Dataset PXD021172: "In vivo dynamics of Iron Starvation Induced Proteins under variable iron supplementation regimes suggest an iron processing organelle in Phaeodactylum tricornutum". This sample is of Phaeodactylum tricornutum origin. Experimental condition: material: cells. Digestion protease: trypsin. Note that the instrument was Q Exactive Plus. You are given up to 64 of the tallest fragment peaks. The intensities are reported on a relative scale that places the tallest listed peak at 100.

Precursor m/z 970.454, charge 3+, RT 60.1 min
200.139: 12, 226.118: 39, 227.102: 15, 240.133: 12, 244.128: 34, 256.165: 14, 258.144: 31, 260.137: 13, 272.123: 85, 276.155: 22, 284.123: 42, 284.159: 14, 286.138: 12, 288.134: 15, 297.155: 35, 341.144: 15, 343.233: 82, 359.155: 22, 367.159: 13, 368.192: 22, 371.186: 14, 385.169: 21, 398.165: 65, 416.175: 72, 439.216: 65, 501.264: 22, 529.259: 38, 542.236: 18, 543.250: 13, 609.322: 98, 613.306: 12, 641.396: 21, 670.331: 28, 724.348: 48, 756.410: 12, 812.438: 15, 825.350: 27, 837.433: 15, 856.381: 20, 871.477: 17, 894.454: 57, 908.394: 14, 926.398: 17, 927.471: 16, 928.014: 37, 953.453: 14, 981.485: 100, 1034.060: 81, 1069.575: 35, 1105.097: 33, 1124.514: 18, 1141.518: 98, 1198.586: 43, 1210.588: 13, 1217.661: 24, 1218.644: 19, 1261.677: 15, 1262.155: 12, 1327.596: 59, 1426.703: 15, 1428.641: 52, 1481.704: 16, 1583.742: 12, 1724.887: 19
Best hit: (cam)-VDSGLKPLC(cam)GGGPGETWC(cam)SGLDGLYEK
Assignment confidence: likely, 70%
Lower-ranked matches: VD(cam)SGLKPLC(cam)GGGPGETWC(cam)SGLDGLYEK (unlikely, 5%)
Localization is not certain.
Peak labels, taking the likeliest candidate:
244.128,a2
258.144,y2-H2O
260.137,internal TW-CO
272.123,b2
276.155,y2
284.123,internal PGE
286.138,internal GLD
288.134,internal TW
341.144,b3-H2O
359.155,b3
385.169,internal PGET
398.165,b4-H2O
416.175,b4
439.216,y3
501.264,a5
529.259,b5
542.236,internal PLC(cam)GGG
609.322,y5
724.348,y6
837.433,y7
856.381,y15++
894.454,y8
981.485,y9
1141.518,y10
1198.586,b12
1327.596,y11
1428.641,y12
1481.704,b15